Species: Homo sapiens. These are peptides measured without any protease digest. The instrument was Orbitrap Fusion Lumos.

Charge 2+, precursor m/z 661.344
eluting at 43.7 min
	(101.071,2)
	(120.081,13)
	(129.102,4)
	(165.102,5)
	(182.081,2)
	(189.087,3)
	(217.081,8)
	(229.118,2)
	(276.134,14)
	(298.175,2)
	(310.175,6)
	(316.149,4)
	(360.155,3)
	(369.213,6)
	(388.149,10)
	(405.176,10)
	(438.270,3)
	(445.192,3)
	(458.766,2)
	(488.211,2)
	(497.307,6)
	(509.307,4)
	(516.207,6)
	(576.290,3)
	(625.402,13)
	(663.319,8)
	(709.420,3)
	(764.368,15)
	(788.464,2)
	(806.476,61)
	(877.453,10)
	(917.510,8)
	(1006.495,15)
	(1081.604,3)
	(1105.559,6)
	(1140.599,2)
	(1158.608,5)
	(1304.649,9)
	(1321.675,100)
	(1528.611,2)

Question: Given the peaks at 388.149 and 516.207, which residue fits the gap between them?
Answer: The residue mass of glutamine (Q) is 128.059, which matches the gap of 128.058.

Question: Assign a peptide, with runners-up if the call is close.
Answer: (pyro)-QEFQPSIAKKY
Certainty: near certain

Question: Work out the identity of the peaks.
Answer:
m/z 101.071: Q immonium
m/z 120.081: F immonium
m/z 182.081: y1
m/z 298.175: internal-PSI
m/z 310.175: y2
m/z 360.155: a3
m/z 369.213: internal-PSIA
m/z 388.149: b3
m/z 405.176: internal-EFQ
m/z 438.270: y3
m/z 458.766: y8-H2O++
m/z 488.211: a4
m/z 497.307: internal-PSIAK
m/z 509.307: y4
m/z 516.207: b4
m/z 625.402: internal-PSIAKK
m/z 709.420: y6
m/z 788.464: y7-H2O
m/z 806.476: y7
m/z 917.510: y8-NH3
m/z 1081.604: y9
m/z 1140.599: b10
m/z 1321.675: precursor
Probably co-isolated: SEVELTSSQRW, charge 2, m/z 661.32; its peaks: b2 217.081, b3 316.149, b4 445.192, y4 576.290, y5 663.319, y6 764.368, y7 877.453, y8 1006.495, y9 1105.559